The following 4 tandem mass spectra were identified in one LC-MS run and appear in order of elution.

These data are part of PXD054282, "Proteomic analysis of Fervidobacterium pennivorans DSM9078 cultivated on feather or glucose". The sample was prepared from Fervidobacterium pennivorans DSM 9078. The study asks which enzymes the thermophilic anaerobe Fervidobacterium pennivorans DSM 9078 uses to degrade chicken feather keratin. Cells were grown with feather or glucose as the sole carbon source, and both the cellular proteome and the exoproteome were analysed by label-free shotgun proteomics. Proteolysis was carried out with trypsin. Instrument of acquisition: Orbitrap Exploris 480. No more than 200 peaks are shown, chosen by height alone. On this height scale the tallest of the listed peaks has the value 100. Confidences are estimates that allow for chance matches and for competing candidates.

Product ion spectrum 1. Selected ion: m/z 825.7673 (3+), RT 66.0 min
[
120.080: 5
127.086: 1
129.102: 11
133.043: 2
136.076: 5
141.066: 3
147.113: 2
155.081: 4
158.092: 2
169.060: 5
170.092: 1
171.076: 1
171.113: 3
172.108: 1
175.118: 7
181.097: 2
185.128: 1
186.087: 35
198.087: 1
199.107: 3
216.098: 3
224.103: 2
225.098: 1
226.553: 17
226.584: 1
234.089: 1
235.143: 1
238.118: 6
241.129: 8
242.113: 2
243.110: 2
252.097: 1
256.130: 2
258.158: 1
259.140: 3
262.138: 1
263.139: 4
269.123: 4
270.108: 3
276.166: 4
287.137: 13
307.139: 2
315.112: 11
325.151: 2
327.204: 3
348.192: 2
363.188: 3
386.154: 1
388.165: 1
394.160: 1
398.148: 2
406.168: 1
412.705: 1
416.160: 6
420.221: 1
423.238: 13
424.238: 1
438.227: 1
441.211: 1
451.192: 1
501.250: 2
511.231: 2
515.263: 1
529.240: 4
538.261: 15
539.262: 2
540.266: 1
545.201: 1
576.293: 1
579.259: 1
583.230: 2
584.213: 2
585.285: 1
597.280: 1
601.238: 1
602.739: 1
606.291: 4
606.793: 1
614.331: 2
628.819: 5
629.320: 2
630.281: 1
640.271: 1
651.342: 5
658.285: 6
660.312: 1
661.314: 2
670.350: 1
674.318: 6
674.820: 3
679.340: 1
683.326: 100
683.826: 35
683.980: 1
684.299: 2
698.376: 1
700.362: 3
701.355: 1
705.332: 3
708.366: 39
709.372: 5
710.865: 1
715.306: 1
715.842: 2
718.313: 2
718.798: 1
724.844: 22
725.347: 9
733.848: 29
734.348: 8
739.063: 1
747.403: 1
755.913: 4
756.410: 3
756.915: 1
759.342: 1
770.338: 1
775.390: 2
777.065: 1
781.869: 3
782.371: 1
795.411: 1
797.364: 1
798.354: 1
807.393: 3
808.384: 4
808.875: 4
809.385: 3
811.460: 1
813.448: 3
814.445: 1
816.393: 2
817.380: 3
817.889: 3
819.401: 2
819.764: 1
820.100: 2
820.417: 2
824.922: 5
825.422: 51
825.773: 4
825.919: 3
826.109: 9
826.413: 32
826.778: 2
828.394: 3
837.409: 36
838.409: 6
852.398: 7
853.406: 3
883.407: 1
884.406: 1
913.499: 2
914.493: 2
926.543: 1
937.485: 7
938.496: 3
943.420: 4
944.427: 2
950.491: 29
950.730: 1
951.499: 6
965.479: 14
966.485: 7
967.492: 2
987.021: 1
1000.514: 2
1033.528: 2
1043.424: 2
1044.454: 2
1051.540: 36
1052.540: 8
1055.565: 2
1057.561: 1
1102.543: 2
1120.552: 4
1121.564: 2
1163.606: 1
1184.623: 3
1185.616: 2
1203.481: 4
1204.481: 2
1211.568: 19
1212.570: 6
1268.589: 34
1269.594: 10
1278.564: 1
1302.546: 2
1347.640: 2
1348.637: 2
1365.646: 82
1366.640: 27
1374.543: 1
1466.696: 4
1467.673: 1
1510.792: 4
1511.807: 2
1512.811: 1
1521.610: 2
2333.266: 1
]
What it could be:
  TRFENGFIPTKEEIISHITDK | 0.99
Calculated monoisotopic mass: 2474.2805 Da
Precursor error: -0.2 ppm
Share of listed intensity explained: 21%
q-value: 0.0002
Protein's organism: Fervidobacterium pennivorans
Marked peaks:
m/z 147.113: y1
m/z 262.138: y2
m/z 363.188: y3
m/z 700.362: y6
m/z 813.448: y7
m/z 926.543: y8
m/z 1055.565: y9
m/z 1184.623: y10
m/z 1510.792: y13
m/z 755.913: y13++
m/z 914.493: y16++
m/z 258.158: b2
m/z 705.332: b6
m/z 852.398: b7
m/z 965.479: b8
m/z 1163.606: b10
m/z 710.865: b12++
m/z 775.390: b13++
m/z 1000.514: b17++
m/z 129.102: y1-H2O
m/z 683.326: y6-NH3
m/z 698.376: y12-H2O++
m/z 747.403: y13-NH3++
m/z 241.129: b2-NH3
m/z 937.485: a8
m/z 819.764: parent-H2O+++
m/z 825.773: parent+++
m/z 327.204: internal PTK
m/z 585.285: internal PTKEE
m/z 120.080: imm F
m/z 756.410: y13++ isotope
m/z 756.915: y13++ 2nd isotope
m/z 814.445: y7 isotope
m/z 820.100: parent-H2O+++ isotope
m/z 826.109: parent+++ isotope
m/z 853.406: b7 isotope
m/z 938.496: a8 isotope
m/z 966.485: b8 isotope
m/z 967.492: b8 2nd isotope
m/z 1185.616: y10 isotope
m/z 1511.807: y13 isotope
m/z 1512.811: y13 2nd isotope
Likely also present: ANTPGC[Carbamidomethyl]TLEGIDFTR [z=2] - y1 175.118, b2 186.087, y2 276.166, b3 287.137, y3 423.238, b5 441.211, y4 538.261, b6 601.238, y5 651.342, y6 708.366, y7 837.409, y8 950.491, y9 1051.540, y10 1211.568, y11 1268.589, y12 1365.646, y13 1466.696

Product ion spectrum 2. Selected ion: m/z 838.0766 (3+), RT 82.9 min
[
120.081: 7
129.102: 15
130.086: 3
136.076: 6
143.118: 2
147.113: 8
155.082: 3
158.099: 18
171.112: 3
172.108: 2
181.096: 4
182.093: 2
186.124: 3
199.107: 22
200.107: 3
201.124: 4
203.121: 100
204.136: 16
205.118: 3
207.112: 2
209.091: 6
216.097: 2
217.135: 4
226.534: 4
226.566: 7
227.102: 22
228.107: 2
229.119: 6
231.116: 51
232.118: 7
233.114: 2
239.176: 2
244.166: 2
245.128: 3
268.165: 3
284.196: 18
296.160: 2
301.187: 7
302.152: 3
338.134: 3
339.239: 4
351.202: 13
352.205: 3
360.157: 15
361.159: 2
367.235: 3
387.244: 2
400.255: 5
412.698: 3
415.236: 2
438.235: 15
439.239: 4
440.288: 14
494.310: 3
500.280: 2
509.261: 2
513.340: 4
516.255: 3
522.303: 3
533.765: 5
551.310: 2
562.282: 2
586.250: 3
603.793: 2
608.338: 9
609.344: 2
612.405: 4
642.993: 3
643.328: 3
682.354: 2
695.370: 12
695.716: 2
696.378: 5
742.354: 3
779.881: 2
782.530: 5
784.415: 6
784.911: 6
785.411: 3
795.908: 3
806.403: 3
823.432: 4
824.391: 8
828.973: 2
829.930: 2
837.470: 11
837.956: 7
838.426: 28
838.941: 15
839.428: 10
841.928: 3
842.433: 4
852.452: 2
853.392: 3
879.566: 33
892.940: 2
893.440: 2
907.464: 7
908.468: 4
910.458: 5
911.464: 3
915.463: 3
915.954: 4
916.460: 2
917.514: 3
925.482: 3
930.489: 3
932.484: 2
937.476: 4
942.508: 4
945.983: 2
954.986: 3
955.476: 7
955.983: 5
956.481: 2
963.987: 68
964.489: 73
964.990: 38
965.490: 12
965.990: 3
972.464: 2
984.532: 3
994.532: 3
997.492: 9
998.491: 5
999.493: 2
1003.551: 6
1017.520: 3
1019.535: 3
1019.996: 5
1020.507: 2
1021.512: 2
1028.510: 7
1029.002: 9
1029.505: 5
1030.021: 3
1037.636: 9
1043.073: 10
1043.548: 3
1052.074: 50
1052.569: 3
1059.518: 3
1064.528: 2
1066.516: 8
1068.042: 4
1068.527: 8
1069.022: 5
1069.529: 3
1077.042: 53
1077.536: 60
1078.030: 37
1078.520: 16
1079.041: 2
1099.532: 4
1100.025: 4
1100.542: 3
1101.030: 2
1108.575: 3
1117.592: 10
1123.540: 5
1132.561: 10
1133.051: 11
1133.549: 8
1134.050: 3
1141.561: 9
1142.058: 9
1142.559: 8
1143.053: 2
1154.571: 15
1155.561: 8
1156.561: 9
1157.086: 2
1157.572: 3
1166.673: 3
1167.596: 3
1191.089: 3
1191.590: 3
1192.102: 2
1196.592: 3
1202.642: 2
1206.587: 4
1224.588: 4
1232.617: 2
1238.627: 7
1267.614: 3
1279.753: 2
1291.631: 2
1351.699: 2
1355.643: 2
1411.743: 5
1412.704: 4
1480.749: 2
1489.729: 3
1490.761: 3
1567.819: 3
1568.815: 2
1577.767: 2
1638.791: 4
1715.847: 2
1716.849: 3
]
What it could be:
  MVEPEPFDRPFGLSSQSGLSFGK | 0.99
Calculated monoisotopic mass: 2511.2104 Da
Precursor error: -1.0 ppm
Share of listed intensity explained: 58%
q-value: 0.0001
Protein's organism: Fervidobacterium pennivorans
Marked peaks:
m/z 147.113: y1
m/z 204.136: y2
m/z 351.202: y3
m/z 438.235: y4
m/z 608.338: y6
m/z 695.370: y7
m/z 823.432: y8
m/z 910.458: y9
m/z 997.492: y10
m/z 1167.596: y12
m/z 1567.819: y15
m/z 784.415: y15++
m/z 841.928: y16++
m/z 915.463: y17++
m/z 963.987: y18++
m/z 1028.510: y19++
m/z 1077.042: y20++
m/z 1141.561: y21++
m/z 1191.089: y22++
m/z 231.116: b2
m/z 360.157: b3
m/z 586.250: b5
m/z 129.102: y1-H2O
m/z 130.086: y1-NH3
m/z 186.124: y2-H2O
m/z 296.160: y6-NH3++
m/z 806.403: y8-NH3
m/z 954.986: y18-H2O++
m/z 955.476: y18-NH3++
m/z 1019.996: y19-NH3++
m/z 1068.042: y20-H2O++
m/z 1068.527: y20-NH3++
m/z 1132.561: y21-H2O++
m/z 203.121: a2
m/z 143.118: internal GL-CO
m/z 171.112: internal GL
m/z 199.107: internal EP-CO
m/z 201.124: internal LS
m/z 209.091: internal EP-H2O
m/z 216.097: internal SQ
m/z 217.135: internal PF-CO
m/z 227.102: internal EP
m/z 229.119: internal VE
m/z 245.128: internal PF
m/z 302.152: internal PFG
m/z 415.236: internal PFGL
m/z 516.255: internal PFDR
m/z 742.354: internal PEPFDR
m/z 120.081: imm F
m/z 228.107: internal EP isotope
m/z 232.118: b2 isotope
m/z 352.205: y3 isotope
m/z 361.159: b3 isotope
m/z 439.239: y4 isotope
m/z 609.344: y6 isotope
m/z 696.378: y7 isotope
m/z 784.911: y15++ isotope
m/z 785.411: y15++ 2nd isotope
m/z 842.433: y16++ isotope
m/z 911.464: y9 isotope
m/z 955.983: y18-NH3++ isotope
m/z 956.481: y18-NH3++ 2nd isotope
m/z 964.489: y18++ isotope
m/z 964.990: y18++ 2nd isotope
m/z 965.490: y18++ 3rd isotope
m/z 998.491: y10 isotope
m/z 999.493: y10 2nd isotope
m/z 1069.022: y20-NH3++ isotope
m/z 1069.529: y20-NH3++ 2nd isotope
m/z 1077.536: y20++ isotope
m/z 1078.030: y20++ 2nd isotope
m/z 1142.058: y21++ isotope
m/z 1142.559: y21++ 2nd isotope
m/z 1143.053: y21++ 3rd isotope
m/z 1191.590: y22++ isotope
m/z 1568.815: y15 isotope

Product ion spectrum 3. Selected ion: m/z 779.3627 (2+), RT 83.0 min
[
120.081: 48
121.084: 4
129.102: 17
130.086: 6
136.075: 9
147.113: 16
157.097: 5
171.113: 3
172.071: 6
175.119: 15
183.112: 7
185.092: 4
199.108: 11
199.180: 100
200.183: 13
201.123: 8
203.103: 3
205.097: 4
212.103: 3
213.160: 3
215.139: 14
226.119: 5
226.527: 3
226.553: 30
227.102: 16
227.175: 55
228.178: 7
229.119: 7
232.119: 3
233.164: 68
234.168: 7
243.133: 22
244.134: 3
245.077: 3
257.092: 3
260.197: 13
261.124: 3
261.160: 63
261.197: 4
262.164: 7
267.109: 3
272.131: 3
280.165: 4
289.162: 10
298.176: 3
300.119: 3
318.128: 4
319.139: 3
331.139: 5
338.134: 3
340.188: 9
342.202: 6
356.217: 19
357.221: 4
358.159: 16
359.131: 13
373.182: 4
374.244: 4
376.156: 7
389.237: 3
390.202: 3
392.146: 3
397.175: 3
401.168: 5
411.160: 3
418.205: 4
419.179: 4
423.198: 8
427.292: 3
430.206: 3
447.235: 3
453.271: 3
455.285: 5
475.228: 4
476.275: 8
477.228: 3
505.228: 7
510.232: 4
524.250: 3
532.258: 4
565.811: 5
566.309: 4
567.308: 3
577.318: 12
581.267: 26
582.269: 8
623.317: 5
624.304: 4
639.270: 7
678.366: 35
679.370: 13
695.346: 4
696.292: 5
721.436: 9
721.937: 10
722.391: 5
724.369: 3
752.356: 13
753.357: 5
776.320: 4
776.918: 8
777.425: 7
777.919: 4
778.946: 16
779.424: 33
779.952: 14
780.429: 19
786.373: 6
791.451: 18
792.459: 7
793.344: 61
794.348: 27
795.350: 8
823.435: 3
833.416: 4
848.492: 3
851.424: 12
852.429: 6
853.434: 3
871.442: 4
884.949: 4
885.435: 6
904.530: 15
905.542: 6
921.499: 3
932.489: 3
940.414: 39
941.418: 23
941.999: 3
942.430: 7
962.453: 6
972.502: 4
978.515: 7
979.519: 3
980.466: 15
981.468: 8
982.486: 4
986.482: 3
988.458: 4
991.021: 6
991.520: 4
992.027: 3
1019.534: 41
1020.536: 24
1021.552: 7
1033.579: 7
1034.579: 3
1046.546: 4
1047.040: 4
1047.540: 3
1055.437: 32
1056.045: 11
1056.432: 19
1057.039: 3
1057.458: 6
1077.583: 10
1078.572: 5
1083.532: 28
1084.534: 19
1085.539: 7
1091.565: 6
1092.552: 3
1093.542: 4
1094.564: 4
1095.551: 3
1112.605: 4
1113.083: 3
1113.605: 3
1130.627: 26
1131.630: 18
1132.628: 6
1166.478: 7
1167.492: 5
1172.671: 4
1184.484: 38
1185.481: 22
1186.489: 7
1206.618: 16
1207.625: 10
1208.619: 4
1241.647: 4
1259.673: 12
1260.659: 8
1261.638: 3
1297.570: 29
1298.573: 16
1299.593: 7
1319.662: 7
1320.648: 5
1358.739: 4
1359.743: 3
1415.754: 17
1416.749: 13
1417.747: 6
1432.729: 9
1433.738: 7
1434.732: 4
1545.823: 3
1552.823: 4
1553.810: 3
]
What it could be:
  LFIEDFPDYENR | 0.99
Calculated monoisotopic mass: 1556.7147 Da
Precursor error: -2.5 ppm
Share of listed intensity explained: 31%
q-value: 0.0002
Protein's organism: Fervidobacterium pennivorans
Marked peaks:
m/z 175.119: y1
m/z 289.162: y2
m/z 418.205: y3
m/z 581.267: y4
m/z 696.292: y5
m/z 793.344: y6
m/z 397.175: y6++
m/z 940.414: y7
m/z 1055.437: y8
m/z 1184.484: y9
m/z 1297.570: y10
m/z 261.160: b2
m/z 374.244: b3
m/z 776.320: y6-NH3
m/z 1166.478: y9-H2O
m/z 233.164: a2
m/z 358.159: internal IED
m/z 390.202: internal FIE
m/z 392.146: internal EDF
m/z 505.228: internal FIED
m/z 120.081: imm F
m/z 136.075: imm Y
m/z 121.084: imm F isotope
m/z 234.168: a2 isotope
m/z 262.164: b2 isotope
m/z 582.269: y4 isotope
m/z 794.348: y6 isotope
m/z 795.350: y6 2nd isotope
m/z 941.418: y7 isotope
m/z 1056.432: y8 isotope
m/z 1185.481: y9 isotope
m/z 1186.489: y9 2nd isotope
m/z 1298.573: y10 isotope
Likely also present: LLEVLSEHGVEPELITTSEIK [z=3] - y1 147.113, b2 227.175, y2 260.197, b3 356.217, y3 389.237, b4 455.285, y5 577.318, y6 678.366, y7 791.451, y8 904.530, b8 921.499, y9 1033.579, y10 1130.627, y11 1259.673, y12 1358.739, y13 1415.754, b13 1432.729, b14 1545.823, y14 1552.823

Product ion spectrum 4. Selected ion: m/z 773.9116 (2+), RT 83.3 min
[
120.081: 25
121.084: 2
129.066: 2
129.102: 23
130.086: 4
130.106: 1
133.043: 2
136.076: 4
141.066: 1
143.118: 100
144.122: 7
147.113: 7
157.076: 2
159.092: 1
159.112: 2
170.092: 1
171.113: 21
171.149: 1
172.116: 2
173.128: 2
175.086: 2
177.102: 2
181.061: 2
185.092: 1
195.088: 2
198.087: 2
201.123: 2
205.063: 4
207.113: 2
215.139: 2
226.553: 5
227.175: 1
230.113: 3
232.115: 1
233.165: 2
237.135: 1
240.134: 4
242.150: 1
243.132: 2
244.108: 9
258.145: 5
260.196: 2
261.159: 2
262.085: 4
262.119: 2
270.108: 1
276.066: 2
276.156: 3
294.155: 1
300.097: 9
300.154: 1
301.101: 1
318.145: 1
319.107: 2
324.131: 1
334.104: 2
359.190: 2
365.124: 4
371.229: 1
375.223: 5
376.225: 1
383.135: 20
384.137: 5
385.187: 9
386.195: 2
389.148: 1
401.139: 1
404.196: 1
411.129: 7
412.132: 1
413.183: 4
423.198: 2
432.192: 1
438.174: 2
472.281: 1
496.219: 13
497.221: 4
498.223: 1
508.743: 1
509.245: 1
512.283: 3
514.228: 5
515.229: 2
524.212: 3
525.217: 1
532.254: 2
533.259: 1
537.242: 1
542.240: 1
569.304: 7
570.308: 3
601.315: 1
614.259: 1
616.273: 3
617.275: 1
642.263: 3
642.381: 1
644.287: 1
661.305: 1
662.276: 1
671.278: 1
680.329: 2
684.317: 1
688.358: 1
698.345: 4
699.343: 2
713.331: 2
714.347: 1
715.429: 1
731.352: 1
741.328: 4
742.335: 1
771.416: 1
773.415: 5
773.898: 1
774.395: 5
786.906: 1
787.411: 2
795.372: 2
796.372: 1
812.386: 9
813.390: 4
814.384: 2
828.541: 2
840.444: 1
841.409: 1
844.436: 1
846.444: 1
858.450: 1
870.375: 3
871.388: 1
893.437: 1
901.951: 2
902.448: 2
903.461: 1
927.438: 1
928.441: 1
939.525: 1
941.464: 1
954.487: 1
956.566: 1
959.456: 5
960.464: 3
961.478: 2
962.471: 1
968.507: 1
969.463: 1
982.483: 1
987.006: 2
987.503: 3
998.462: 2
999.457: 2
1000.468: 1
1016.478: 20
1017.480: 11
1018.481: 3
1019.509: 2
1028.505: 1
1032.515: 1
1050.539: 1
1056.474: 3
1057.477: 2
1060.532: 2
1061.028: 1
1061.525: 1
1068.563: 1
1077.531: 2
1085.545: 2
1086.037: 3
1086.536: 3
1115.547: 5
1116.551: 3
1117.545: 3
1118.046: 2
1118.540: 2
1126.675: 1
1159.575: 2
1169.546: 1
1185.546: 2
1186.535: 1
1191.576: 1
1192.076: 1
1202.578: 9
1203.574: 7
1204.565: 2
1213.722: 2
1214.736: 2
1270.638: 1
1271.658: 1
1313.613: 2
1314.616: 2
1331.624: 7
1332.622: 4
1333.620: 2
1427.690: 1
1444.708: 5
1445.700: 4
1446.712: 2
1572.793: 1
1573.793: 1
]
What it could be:
  M[Oxidation]GESGLQLNLIDLK | 0.90
Calculated monoisotopic mass: 1545.8072 Da
Precursor error: +0.9 ppm
Share of listed intensity explained: 8%
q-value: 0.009
Protein's organism: Fervidobacterium pennivorans
Marked peaks:
m/z 147.113: y1
m/z 260.196: y2
m/z 375.223: y3
m/z 715.429: y6
m/z 1126.675: y10
m/z 1213.722: y11
m/z 205.063: b2
m/z 334.104: b3
m/z 129.102: y1-H2O
m/z 130.086: y1-NH3
m/z 141.066: b2-CH4SO
m/z 270.108: b3-CH4SO
m/z 130.106: y1-H2O isotope
m/z 376.225: y3 isotope
m/z 1214.736: y11 isotope